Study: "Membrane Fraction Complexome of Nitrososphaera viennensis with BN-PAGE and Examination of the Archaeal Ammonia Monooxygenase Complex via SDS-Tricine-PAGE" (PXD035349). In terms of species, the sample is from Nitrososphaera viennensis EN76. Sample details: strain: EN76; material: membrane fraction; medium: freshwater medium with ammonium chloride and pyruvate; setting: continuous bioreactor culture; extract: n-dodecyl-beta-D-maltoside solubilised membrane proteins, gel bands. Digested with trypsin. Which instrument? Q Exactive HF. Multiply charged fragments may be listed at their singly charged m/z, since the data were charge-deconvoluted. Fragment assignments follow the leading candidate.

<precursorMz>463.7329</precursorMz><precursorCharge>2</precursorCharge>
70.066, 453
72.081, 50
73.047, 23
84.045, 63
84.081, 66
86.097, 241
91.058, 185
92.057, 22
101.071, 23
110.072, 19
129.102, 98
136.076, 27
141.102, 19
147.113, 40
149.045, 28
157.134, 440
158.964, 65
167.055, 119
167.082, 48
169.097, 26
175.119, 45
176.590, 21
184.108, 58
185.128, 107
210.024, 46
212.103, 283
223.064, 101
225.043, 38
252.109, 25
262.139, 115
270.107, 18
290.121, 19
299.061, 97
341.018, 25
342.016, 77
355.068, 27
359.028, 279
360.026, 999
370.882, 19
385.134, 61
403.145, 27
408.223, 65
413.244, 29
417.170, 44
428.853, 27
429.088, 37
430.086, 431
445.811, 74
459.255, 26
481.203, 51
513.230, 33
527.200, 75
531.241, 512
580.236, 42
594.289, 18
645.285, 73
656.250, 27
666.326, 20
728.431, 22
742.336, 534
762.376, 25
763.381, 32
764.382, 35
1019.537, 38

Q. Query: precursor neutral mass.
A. 925.451 Da, the result of (m/z minus 1.00728) times 2.

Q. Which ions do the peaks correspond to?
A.
147.113: y1
262.139: y2
531.241: y5
645.285: y6
742.336: y7
185.128: b2
129.102: y1-H2O
513.230: y5-H2O
157.134: a2
270.107: int(PGD)
385.134: int(PGDD)
481.203: int(PNPGD)
70.066: immonium P
84.081: immonium K-NH3
86.097: immonium L/I

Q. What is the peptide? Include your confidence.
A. AIPNPGDDK (prob. 0.99)

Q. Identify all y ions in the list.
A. y1, y2, y5, y6 and y7.

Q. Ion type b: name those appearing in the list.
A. b2.

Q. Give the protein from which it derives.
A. Putative PQQ dependent glucose 1-dehydrogenase (NVIE_023630, A0A060HMB7), residues 360 to 368.

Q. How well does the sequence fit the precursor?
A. Using the theoretical m/z of 463.7325, one obtains an error of +0.8 ppm.